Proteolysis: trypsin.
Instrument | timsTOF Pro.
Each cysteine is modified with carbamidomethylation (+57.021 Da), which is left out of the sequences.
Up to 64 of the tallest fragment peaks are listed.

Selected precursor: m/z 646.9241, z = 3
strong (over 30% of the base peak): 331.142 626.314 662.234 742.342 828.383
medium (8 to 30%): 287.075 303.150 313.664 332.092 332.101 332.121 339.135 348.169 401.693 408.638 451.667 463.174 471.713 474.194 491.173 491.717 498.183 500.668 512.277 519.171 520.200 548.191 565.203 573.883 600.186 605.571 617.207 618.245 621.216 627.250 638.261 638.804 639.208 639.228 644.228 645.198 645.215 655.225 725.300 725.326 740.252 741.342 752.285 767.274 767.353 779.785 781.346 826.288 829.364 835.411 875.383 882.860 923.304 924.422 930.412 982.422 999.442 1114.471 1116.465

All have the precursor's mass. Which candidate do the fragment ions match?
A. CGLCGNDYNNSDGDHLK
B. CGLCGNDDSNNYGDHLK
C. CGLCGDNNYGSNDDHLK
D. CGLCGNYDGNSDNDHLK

D. Matched b and y ions by option: 6 for A, 5 for B, 6 for C and 12 for D.

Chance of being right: 99%
Labelled peaks:
| m/z | ion |
|---|---|
| 303.150 | a(3) |
| 313.664 | y(5)++ |
| 331.142 | b(3) |
| 332.101 | internal-CGN |
| 463.174 | a(4) |
| 471.713 | y(8)++ |
| 491.173 | b(4) |
| 491.717 | y(9)-NH3++ |
| 512.277 | y(4) |
| 520.200 | a(5) |
| 548.191 | b(5) |
| 626.314 | y(5) |
| 644.228 | b(6)-H2O |
| 645.215 | b(6)-NH3 |
| 662.234 | b(6) |
| 741.342 | y(6) |
| 828.383 | y(7) |
| 923.304 | b(8)-NH3 |
| 924.422 | y(8)-H2O |
| 982.422 | y(9)-NH3 |
| 999.442 | y(9) |
| 1114.471 | y(10) |